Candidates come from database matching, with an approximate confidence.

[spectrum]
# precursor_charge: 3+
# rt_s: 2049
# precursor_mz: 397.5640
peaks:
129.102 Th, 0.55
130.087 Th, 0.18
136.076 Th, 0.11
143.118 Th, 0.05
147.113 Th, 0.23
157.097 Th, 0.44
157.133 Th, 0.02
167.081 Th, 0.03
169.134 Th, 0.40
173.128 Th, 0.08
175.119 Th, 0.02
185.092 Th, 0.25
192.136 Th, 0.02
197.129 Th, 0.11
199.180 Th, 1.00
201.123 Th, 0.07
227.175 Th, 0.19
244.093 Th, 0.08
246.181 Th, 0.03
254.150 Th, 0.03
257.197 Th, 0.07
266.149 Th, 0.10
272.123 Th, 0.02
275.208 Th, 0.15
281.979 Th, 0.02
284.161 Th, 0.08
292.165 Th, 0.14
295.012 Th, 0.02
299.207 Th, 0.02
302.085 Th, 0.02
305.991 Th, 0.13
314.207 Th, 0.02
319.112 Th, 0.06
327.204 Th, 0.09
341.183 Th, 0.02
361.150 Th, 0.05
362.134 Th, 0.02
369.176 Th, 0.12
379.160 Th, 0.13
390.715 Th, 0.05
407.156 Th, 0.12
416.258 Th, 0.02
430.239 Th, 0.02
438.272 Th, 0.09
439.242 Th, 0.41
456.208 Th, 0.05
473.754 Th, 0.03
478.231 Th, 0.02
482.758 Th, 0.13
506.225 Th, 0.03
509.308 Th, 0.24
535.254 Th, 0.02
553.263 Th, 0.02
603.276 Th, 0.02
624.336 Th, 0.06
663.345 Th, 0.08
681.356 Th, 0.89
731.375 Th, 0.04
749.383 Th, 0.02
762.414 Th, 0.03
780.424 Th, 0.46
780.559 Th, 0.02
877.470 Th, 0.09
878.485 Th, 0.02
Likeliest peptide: IISPVGDAYKK (confidence 99%)
Chemical formula: C55H91N13O16
Theoretical neutral mass: 1189.6707 Da
Precursor mass error: -0.4 ppm
Intensity explained: 88%
Peaks accounted for: 129.102 is y1-H2O, 130.087 is y1-NH3, 136.076 is imm. Y, 147.113 is y1, 157.097 is int VG, 167.081 is int SP-H2O, 169.134 is int PV-CO, 173.128 is int IS-CO, 185.092 is int SP, 197.129 is int PV, 199.180 is a2, 201.123 is int IS, 227.175 is b2, 244.093 is int GDA, 254.150 is int PVG, 257.197 is y2-H2O, 266.149 is int SPV-H2O, 272.123 is int VGD, 275.208 is y2, 284.161 is int SPV, 292.165 is int YK, 314.207 is b3, 341.183 is y6(2+), 369.176 is int PVGD, 390.715 is y7(2+), 407.156 is int GDAY, 430.239 is y8-H2O(2+), 438.272 is y3, 439.242 is y8(2+), 473.754 is y9-H2O(2+), 478.231 is int DAYK, 482.758 is y9(2+), 509.308 is y4, 603.276 is int PVGDAY, 624.336 is y5, 663.345 is y6-H2O, 681.356 is y6, 762.414 is y7-H2O, 780.424 is y7, 877.470 is y8

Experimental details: Origin (species): Homo sapiens. Fragment ions were generated by HCD.